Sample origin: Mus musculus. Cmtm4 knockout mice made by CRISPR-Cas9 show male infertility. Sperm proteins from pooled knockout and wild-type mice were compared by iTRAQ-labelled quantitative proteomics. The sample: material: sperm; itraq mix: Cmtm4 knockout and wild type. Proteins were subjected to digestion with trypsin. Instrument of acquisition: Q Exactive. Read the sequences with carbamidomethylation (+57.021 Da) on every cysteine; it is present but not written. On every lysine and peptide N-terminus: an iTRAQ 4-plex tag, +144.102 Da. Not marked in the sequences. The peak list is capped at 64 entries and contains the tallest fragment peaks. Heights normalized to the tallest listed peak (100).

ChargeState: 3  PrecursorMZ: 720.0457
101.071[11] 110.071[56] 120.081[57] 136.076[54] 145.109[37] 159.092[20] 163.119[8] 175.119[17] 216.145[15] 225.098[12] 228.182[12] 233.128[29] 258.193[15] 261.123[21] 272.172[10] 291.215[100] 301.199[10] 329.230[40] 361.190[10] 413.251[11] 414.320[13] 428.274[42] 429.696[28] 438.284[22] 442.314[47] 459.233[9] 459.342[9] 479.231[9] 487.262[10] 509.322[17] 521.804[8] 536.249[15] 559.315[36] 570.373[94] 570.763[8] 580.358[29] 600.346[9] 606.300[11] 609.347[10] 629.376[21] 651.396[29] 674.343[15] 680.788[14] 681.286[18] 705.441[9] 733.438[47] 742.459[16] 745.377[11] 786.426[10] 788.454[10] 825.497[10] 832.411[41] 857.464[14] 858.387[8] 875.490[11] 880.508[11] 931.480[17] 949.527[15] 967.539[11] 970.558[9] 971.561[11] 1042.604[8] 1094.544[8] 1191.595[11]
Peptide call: ALIQYFSPYVSADMHK
Confidence: 99%
Modified residues: only the fixed ones
Monoisotopic mass: 2157.1172 Da
Bonds covered: 15 of 15
Protein match: COP9 signalosome complex subunit 1 (Gps1, Q99LD4)
Position in protein: 353-368
Taxon: Mus musculus
Neutral mass: 2157.115 Da
Order not shown by the fragments: none
Peak identities:
y1: 291.22
y2: 428.27
y3: 559.32
y4: 674.34
y5: 745.38
y6: 832.41
y7: 931.48
y8: 1094.54
y9: 1191.60
b1: 216.15
b2: 329.23
b3: 442.31
b4: 570.37
b5: 733.44
b6: 880.51
b7: 967.54
b7-H2O: 949.53
a3: 414.32
a5: 705.44
internal-PY-CO: 233.13
internal-PY: 261.12
immonium Q: 101.07
immonium H: 110.07
immonium F: 120.08
immonium Y: 136.08
intact tag: 145.11